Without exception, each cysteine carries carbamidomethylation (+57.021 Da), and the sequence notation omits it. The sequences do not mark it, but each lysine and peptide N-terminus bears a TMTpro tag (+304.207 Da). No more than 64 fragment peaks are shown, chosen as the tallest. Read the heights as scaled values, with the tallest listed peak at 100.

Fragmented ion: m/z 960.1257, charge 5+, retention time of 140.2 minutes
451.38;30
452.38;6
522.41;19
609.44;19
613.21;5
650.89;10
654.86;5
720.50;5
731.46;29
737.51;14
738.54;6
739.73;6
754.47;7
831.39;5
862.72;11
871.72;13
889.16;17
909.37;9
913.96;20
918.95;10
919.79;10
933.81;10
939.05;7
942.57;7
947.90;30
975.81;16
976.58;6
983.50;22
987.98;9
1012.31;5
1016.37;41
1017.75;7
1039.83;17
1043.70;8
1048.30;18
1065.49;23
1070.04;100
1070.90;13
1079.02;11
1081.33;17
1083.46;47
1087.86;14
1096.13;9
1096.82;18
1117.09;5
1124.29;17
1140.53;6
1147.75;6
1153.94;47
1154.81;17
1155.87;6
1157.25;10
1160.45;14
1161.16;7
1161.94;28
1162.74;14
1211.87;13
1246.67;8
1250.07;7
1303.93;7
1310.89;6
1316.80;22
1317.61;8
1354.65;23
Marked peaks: 451.38 [y1 +K]; 522.41 [y2 +A]; 609.44 [y3 +S]; 737.51 [y4 +Q]; 831.39 [y17 3+]; 1303.93 [y18 2+ +D]; 654.86 [b6 2+]; 754.47 [b8 2+ +AQ]; 862.72 [b10 2+ +TD]; 918.95 [b11 2+ +L]; 975.81 [b12 2+ +L]; 1039.83 [b13 2+ +Q]; 1096.13 [b14 2+ +I]; 1153.94 [b15 2+ +D]; 1124.29 [b22 3+]; 720.50 [y4-NH3]; 1147.75 [y8-H2O]; 452.38 [y1 isotope]; 738.54 [y4 isotope]
Proposed peptide: NQKDDVAQTDLLQIDPNFGSKEDFDSLLQSAK
Estimated probability: 99%
Next best: none found
Modified residues: only the fixed ones
Formula: C186[13C]28H343N45[15N]8O69
Calculated monoisotopic mass: 4795.5662 Da
Bond coverage: 13 of 31
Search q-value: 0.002
Species: Homo sapiens

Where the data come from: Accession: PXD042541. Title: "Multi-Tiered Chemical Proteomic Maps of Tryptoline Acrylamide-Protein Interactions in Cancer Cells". The biological material was derived from Homo sapiens. The study maps protein targets of stereochemically defined, alkyne-tagged tryptoline acrylamide electrophiles (stereoprobes) in human cancer cells. It combines protein-directed and cysteine-directed activity-based protein profiling of compound-treated cells. Each run appears to combine several compound treatments in one multiplexed sample. Experimental condition: strain: Ramos; material: cells. Digestion enzyme: trypsin. Fragmentation by CID. Expect fragment mass errors of up to 0.5 m/z.